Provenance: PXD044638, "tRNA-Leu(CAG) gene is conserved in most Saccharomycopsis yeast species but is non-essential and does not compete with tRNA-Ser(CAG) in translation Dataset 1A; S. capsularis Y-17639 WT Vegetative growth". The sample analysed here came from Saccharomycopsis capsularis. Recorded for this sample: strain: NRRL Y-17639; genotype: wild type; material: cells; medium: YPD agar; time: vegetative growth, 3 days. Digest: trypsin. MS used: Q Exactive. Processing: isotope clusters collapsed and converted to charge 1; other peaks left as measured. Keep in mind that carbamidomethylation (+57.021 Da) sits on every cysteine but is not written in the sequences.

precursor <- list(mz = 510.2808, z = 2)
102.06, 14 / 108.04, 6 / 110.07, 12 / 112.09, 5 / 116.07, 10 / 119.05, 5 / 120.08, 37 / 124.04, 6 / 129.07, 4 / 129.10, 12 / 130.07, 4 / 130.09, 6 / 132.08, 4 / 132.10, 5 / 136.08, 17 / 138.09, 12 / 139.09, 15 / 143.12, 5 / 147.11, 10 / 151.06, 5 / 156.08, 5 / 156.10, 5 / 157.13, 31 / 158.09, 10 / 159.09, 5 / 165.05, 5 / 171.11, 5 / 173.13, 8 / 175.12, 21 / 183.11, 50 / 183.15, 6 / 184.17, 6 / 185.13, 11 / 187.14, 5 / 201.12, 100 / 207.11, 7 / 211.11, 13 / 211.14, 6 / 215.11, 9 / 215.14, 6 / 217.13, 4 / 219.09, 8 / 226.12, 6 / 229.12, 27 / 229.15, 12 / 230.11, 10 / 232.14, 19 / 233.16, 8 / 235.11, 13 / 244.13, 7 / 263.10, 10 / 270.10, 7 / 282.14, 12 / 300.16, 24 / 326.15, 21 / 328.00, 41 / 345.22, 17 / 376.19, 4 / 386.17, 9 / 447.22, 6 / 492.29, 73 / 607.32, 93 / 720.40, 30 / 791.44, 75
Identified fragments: 102.06: a1, 112.09: Imm-R-NH3, 120.08: Imm-F, 143.12: internal VA-CO, 157.13: internal AL-CO, 158.09: y1-NH3, 171.11: internal VA, 175.12: y1, 185.13: internal AL, 201.12: a2, 211.11: b2-H2O, 215.11: y2-NH3, 229.12: b2, 232.14: y2, 235.11: internal DF-CO, 263.10: internal DF, 282.14: b3-H2O, 300.16: b3, 345.22: y3, 376.19: internal LDF, 447.22: internal ALDF, 492.29: y4, 607.32: y5, 720.40: y6, 791.44: y7
Best match: EVALDFIGR (very high)
Mods: none
Theoretical neutral mass: 1018.5447 Da
Mass error: +2.3 ppm
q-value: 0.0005
Precursor neutral mass: 1018.547 Da
Order not fixed by the main ion series: E1-V2